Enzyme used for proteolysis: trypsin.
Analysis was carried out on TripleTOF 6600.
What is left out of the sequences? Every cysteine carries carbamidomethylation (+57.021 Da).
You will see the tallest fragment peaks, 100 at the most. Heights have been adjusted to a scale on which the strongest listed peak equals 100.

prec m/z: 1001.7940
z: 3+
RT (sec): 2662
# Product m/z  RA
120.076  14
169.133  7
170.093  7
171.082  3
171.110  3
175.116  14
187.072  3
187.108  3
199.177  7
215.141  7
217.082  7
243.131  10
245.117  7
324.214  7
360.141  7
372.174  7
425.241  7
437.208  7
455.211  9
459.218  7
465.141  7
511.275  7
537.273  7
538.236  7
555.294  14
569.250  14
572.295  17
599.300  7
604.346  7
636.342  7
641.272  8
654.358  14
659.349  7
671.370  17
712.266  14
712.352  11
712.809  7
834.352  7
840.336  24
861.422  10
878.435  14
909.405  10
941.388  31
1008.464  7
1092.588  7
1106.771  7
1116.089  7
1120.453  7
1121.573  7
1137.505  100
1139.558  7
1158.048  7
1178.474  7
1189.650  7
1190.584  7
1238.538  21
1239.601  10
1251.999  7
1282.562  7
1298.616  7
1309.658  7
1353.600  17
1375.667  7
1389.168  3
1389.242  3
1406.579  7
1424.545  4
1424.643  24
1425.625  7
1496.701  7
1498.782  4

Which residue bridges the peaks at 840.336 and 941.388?
A gap of 101.052 fits threonine (T), residue mass 101.048.

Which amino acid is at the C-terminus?
That is arginine (R).

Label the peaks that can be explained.
y1 (175.116) | internal AD (187.072) | b2 (187.108) | internal DT (217.082) | internal EL (243.131) | internal ELE (372.174) | y3 (437.208) | b5 (459.218) | y9++ (569.250) | b6 (572.295) | b7-NH3 (654.358) | b7 (671.370) | y5 (712.266) | y12++ (712.809) | y6 (840.336) | y7 (941.388) | y9-NH3 (1120.453) | y9 (1137.505) | b12-H2O (1190.584) | y10 (1238.538) | y11 (1353.600) | y12-H2O (1406.579)

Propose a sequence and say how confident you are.
VSNSALVSAFMTELEADTPVTQCDFDR
Estimated confidence: very high, 99%

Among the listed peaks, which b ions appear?
b2, b5, b6 and b7.

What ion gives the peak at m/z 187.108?
The peak at m/z 187.108 belongs to b2, i.e. the first 2 residues (VS), charge 1+.

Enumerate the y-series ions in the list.
y1, y3, y5, y6, y7, y9, y10, y11 and y12.

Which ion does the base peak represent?
Peak m/z 1137.505 -> y9: the last 9 residues (PVTQCDFDR), charge 1+.